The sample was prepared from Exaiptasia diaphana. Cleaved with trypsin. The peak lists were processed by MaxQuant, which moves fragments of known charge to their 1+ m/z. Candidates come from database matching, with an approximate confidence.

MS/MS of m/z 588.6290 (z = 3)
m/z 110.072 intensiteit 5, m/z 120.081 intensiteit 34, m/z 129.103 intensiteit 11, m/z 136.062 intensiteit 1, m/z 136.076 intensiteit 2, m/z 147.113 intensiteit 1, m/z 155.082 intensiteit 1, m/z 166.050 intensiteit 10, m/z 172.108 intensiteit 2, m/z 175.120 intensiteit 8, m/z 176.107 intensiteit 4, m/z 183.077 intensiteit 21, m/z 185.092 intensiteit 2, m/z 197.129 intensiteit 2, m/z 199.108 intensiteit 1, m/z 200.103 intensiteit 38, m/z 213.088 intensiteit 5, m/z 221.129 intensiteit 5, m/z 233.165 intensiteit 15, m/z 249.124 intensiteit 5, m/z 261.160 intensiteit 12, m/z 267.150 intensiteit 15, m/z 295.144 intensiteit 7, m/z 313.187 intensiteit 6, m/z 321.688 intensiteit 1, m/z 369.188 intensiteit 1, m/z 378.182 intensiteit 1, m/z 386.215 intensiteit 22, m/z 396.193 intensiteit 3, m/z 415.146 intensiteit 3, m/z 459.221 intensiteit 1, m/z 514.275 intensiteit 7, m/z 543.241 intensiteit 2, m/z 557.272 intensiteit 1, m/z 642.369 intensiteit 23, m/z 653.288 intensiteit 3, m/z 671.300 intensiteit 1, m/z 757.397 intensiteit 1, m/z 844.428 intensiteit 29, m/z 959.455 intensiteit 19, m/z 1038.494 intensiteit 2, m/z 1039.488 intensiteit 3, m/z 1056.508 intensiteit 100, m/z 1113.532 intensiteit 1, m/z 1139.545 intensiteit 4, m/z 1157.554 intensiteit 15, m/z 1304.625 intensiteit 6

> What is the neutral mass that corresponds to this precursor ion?
Using (m/z − 1.00728) × 3, the mass is 1762.865 Da.

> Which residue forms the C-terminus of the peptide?
Arginine (R)

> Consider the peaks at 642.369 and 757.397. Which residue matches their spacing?
Subtraction gives 115.028, which matches the residue mass of aspartate (D) (115.027).

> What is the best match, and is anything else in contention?
1. AQLFFTPDSDKQPNR (99%)

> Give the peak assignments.
175.120 = y1, 386.215 = y3, 514.275 = y4, 642.369 = y5, 321.688 = y5++, 757.397 = y6, 844.428 = y7, 959.455 = y8, 1056.508 = y9, 1157.554 = y10, 1304.625 = y11, 200.103 = b2, 313.187 = b3, 369.188 = y3-NH3, 1038.494 = y9-H2O, 1039.488 = y9-NH3, 1139.545 = y10-H2O, 183.077 = b2-NH3, 172.108 = a2, 185.092 = int. PD-CO, 199.108 = int. TP, 213.088 = int. PD, 221.129 = int. FT-CO, 233.165 = int. LF-CO, 249.124 = int. FT, 261.160 = int. LF, 267.150 = int. FF-CO, 295.144 = int. FF, 378.182 = int. FFT-H2O, 396.193 = int. FFT, 415.146 = int. PDSD, 459.221 = int. SDKQ, 543.241 = int. PDSDK, 671.300 = int. PDSDKQ, 120.081 = immonium F

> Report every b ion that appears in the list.
b2 and b3.